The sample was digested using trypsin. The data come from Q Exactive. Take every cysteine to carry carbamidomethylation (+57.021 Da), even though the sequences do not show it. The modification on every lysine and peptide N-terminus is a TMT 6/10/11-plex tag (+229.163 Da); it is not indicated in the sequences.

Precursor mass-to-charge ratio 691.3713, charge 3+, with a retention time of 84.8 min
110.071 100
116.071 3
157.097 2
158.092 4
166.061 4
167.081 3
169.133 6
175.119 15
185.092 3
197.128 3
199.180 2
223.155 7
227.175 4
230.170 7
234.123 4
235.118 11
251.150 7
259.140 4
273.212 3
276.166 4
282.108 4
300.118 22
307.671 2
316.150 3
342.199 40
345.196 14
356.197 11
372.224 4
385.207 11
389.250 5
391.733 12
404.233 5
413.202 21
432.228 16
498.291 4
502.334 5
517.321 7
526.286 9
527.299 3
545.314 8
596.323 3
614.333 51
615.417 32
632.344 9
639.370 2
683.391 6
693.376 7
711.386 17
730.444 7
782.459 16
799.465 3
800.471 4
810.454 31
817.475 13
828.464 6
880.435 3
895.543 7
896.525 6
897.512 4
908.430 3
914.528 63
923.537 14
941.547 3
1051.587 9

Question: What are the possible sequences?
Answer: DSLS(ph)PVLHPSDLILTR
Conf.: 0.99

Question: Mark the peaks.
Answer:
y1 175.119
y2 276.166
y3 389.250
y4 502.334
y5 615.417
y6 730.444
y7 817.475
y8 914.528
y9 1051.587
b1 345.196
b2 432.228
b3 545.314
b6 908.430
y1-NH3 158.092
y2-NH3 259.140
y3-NH3 372.224
y7-H2O 799.465
y8-H2O 896.525
b3-H2O 527.299
b4-H3PO4 614.333
b5-H3PO4 711.386
b6-H3PO4 810.454
b7-H3PO4 923.537
a2 404.233
a3 517.321
a6 880.435
internal PS-CO 157.097
internal PS-H2O 167.081
internal PV-CO 169.133
internal PS 185.092
internal PV 197.128
internal LI-CO 199.180
internal LH-CO 223.155
internal LI 227.175
internal HP 235.118
internal LH 251.150
internal PSD-H2O 282.108
internal PSD 300.118
internal SDL 316.150
internal DLI 342.199
internal PSDL 413.202
internal PSDLI 526.286
internal PSDLIL 639.370
imm H 110.071
intact tag 230.170

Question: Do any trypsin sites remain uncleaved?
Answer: No, none.

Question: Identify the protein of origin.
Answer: GPN-loop GTPase 1 (GPN1, Q9HCN4), residues 311 to 326.

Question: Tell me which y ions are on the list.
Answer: y1, y2, y3, y4, y5, y6, y7, y8 and y9.